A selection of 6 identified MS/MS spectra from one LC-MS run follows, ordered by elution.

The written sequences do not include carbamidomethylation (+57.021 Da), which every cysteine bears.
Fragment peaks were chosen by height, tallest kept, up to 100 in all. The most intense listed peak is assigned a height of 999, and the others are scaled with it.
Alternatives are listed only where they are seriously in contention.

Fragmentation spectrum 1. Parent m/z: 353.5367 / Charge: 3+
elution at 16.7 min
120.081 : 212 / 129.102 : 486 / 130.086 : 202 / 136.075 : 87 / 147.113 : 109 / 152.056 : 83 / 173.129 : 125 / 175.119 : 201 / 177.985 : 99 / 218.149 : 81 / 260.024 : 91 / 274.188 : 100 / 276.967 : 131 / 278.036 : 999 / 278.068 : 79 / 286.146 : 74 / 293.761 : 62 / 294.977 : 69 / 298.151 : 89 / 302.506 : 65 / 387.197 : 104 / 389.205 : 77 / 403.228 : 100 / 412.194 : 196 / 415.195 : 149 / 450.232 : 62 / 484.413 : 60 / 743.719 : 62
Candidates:
* REEIKEVR | 98%
Peak assignments: y1 = 175.119, b3 = 415.195, a3 = 387.197, y2 = 274.188, y3 = 403.228, b2 = 286.146

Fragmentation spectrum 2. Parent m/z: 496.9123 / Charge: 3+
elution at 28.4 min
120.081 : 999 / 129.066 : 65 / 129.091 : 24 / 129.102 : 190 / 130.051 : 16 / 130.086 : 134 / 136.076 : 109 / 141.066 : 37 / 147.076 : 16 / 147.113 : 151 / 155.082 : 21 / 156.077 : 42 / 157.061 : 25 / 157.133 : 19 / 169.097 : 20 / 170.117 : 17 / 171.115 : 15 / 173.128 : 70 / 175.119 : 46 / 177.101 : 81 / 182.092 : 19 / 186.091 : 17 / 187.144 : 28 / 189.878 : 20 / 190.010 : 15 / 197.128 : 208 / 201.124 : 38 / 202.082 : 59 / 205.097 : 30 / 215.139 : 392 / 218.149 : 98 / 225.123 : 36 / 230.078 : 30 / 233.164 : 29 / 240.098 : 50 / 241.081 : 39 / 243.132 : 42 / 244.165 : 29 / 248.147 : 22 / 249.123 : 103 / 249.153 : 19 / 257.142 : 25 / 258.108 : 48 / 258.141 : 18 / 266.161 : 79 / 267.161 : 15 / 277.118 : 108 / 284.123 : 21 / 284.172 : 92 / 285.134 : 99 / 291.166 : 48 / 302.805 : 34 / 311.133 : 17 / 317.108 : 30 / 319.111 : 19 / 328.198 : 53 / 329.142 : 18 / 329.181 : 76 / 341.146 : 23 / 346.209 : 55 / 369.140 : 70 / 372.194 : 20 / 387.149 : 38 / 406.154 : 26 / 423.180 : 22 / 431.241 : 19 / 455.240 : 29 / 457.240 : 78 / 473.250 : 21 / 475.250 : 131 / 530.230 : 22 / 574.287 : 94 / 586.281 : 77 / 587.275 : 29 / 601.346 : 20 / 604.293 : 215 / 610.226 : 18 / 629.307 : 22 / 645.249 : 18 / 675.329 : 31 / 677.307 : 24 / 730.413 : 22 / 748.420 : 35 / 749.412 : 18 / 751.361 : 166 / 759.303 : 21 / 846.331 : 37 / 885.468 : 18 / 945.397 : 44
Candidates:
* ISNDSSHFAVFHK | 99%
Peak assignments: immonium F = 120.081, y1-H2O = 129.102, y1 = 147.113, y1-NH3 = 130.086, y2 = 284.172, y2-H2O = 266.161, a2 = 173.128, b2 = 201.124, y6 = 748.420, SND internal = 317.108, HFAV internal = 455.240, y4-NH3++ = 257.142, y5 = 601.346, y3 = 431.241, y7 = 885.468
Likely co-fragmented peptide: ELFEEQAK, 2+, precursor 497.25. Ions: y2 = 218.149, b2 = 243.132, y3 = 346.209, y4 = 475.250, y5 = 604.293, y6 = 751.361

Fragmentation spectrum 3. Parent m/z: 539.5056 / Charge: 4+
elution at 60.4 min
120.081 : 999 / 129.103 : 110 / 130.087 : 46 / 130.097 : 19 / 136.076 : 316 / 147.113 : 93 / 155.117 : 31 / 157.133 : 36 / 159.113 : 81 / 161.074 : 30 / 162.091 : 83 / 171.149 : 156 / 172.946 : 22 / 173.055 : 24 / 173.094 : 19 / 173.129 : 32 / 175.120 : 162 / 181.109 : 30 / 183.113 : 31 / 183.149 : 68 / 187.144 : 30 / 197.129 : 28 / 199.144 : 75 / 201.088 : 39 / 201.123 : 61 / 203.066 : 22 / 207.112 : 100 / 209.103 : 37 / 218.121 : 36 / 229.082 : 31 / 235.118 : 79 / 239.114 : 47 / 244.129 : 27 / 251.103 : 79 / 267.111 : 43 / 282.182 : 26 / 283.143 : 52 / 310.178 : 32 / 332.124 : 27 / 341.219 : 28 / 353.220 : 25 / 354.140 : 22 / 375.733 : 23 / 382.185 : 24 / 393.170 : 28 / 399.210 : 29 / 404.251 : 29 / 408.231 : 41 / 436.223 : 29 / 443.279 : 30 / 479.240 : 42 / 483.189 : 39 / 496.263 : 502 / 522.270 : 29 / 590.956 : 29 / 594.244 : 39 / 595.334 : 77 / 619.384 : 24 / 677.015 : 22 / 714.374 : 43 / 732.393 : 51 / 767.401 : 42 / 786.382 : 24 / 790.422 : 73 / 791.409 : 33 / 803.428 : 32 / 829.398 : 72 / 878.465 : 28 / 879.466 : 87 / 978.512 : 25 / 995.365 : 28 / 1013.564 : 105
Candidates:
* FSDYFDTHEPIAHVPSHR | 90%
Peak assignments: immonium F = 120.081, y4 = 496.263, immonium Y = 136.076, y1 = 175.120, y9 = 1013.564, a2 = 207.112, y5 = 595.334, y6 = 732.393, TH internal = 239.114, y6-H2O = 714.374, HE internal = 267.111, y4-NH3 = 479.240, AH internal = 209.103, y7 = 803.428, AH-CO internal = 181.109, y3 = 399.210, VP internal = 197.129, b3-H2O = 332.124, PIA internal = 282.182, y3-NH3 = 382.185, DTH internal = 354.140, SD internal = 203.066

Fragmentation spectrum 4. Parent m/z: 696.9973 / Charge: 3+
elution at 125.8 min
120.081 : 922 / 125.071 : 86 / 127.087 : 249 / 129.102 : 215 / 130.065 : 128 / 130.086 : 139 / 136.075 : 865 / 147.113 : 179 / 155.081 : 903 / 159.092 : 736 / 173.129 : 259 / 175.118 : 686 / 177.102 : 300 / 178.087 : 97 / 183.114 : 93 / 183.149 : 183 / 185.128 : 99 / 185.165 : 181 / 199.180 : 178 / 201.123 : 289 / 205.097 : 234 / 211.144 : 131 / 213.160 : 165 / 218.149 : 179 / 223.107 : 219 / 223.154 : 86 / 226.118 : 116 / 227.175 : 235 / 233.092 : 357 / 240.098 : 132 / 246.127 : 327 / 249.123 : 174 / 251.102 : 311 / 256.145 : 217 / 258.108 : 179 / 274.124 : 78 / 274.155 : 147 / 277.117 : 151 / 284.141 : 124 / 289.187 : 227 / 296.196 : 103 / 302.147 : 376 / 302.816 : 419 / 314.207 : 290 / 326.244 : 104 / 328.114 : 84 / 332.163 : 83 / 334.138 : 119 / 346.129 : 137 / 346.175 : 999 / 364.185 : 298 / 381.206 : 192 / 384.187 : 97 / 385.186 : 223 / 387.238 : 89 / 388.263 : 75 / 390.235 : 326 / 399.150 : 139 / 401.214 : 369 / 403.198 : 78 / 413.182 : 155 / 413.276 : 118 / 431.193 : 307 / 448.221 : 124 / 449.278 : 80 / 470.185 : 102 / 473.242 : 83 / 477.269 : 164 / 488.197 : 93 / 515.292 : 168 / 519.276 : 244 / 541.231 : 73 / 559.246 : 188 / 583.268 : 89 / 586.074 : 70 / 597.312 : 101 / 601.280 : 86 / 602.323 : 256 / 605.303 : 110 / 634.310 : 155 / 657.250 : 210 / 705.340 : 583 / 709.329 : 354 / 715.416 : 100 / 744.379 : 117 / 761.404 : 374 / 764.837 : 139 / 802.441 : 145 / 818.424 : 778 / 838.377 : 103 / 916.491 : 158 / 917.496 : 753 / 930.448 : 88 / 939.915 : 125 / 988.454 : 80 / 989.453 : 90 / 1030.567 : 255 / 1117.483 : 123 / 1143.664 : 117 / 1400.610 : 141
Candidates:
* IPGFEQPWEEDFGRPER | 90%
Peak assignments: immonium F = 120.081, immonium W = 159.092, y1 = 175.118, PGF internal = 302.147, y6 = 761.404, y3 = 401.214, y11++ = 709.329, PGFE internal = 431.193, PWEED internal = 657.250, y6++ = 381.206, y9-NH3++ = 559.246, a2 = 183.149, PWE internal = 413.182, y11-NH3 = 1400.610, y12-NH3++ = 764.837, b2 = 211.144, y15++ = 939.915, y9-NH3 = 1117.483, GFE internal = 334.138, y6-NH3 = 744.379, y5-NH3 = 597.312, y3-NH3 = 384.187, y16++ = 988.454
Likely co-fragmented peptide: YSLLVLADETAAK, 2+, precursor 697.38. Ions: y1 = 147.113, y2 = 218.149, b2 = 251.102, y3 = 289.187, b3 = 364.185, y4 = 390.235, b4 = 477.269, y5 = 519.276, y7 = 705.340, y8 = 818.424, y9 = 917.496, y11 = 1143.664

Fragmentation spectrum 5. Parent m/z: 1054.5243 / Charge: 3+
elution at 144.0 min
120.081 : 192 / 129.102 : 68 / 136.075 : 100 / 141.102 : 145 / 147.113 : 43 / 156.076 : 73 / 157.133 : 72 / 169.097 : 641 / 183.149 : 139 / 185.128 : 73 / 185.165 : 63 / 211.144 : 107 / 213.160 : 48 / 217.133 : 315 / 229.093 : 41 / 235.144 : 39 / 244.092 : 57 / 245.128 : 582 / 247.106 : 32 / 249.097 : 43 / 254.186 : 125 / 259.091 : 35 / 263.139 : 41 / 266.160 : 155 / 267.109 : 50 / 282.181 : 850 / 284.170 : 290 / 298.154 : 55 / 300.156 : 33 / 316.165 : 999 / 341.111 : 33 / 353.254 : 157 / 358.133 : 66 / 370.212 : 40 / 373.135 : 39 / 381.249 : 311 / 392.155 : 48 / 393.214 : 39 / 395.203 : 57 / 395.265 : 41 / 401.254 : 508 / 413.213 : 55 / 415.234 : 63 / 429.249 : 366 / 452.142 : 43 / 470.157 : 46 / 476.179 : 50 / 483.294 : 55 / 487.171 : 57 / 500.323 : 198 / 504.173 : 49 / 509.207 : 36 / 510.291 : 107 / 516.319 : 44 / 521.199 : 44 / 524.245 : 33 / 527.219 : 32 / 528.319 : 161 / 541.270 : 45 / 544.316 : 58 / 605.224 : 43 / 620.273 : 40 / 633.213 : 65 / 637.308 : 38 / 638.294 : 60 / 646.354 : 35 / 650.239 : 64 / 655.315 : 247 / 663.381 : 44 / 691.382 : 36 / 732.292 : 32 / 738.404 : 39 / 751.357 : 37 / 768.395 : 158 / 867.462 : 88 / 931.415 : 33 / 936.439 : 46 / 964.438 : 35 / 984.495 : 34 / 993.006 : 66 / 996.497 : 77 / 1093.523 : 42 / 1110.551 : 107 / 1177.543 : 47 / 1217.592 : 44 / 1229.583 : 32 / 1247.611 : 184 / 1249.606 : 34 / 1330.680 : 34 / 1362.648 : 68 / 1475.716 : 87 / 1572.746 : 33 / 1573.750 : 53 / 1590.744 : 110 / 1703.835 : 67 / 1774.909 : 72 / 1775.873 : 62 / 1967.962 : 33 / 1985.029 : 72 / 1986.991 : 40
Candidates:
* FPAIVYGGNEEPIAIDLDHNEVINQEHK | 99%
Peak assignments: b3 = 316.165, PAI internal = 282.181, PA internal = 169.097, b2 = 245.128, a4 = 401.254, b4 = 429.249, a2 = 217.133, PAIV internal = 381.249, y2 = 284.170, y5 = 655.315, a5 = 500.323, immonium F = 120.081, y10 = 1247.611, b5 = 528.319, y6 = 768.395, y2-H2O = 266.160, PA-CO internal = 141.102, PI-CO internal = 183.149, y13 = 1590.744, PIAID internal = 510.291, y9 = 1110.551, PI internal = 211.144, immonium Y = 136.075, y7 = 867.462, y12 = 1475.716, y8 = 996.497, AI internal = 185.128, AI-CO internal = 157.133, y17 = 1985.029, y1-H2O = 129.102, y11 = 1362.648, y14 = 1703.835, y17++ = 993.006, GGNE internal = 358.133, IV-CO internal = 185.165, y5-NH3 = 638.294, NE internal = 244.092, y3-H2O = 395.203, y3 = 413.213, b3-H2O = 298.154, y13-H2O isotope = 1573.750, EH internal = 267.109, IV internal = 213.160, YGGN internal = 392.155, b11 = 1177.543, y4 = 541.270, a6 = 663.381, EH-H2O internal = 249.097, y1 = 147.113, y9-NH3 = 1093.523, GGN internal = 229.093, VY internal = 263.139, PIAI internal = 395.265, VY-CO internal = 235.144, NEE internal = 373.135, y5-H2O = 637.308, NQEH internal = 509.207, b6 = 691.382, EE internal = 259.091, y17-NH3++ = 984.495, y17-NH3 = 1967.962, y4-NH3 = 524.245, AID internal = 300.156, y13-H2O = 1572.746, y10-H2O = 1229.583

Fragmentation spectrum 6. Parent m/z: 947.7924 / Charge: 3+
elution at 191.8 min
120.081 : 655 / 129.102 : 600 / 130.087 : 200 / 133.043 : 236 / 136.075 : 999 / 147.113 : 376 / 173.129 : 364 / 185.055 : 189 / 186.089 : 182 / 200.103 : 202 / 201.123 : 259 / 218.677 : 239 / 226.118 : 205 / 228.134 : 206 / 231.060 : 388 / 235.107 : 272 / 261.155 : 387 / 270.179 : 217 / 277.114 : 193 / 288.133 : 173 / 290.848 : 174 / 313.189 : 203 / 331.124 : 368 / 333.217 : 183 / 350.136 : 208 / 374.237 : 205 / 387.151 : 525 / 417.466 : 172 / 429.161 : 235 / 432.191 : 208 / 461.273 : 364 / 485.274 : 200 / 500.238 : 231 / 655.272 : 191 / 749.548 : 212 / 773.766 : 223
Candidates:
* DDVGISFTEFAYNLLQAYDFASLNK | 90%
Peak assignments: immonium Y = 136.075, immonium F = 120.081, y1-H2O = 129.102, b4 = 387.151, b2 = 231.060, y2 = 261.155, y1 = 147.113, IS-CO internal = 173.129, y4 = 461.273, SF internal = 235.107, IS internal = 201.123, b5 = 500.238, VGI internal = 270.179, AYD internal = 350.136, NL internal = 228.134, y3 = 374.237, LQA internal = 313.189, QA internal = 200.103, y1-NH3 = 130.087

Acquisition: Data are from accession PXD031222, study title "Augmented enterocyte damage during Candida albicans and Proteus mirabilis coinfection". The study covers Candida albicans and Proteus mirabilis HI4320. Conditions of this sample: strain: HI4320; medium: KBM cell culture medium; treatment: none (unconditioned medium); time: 5 h. Digestion was done with trypsin. Run on Q Exactive HF.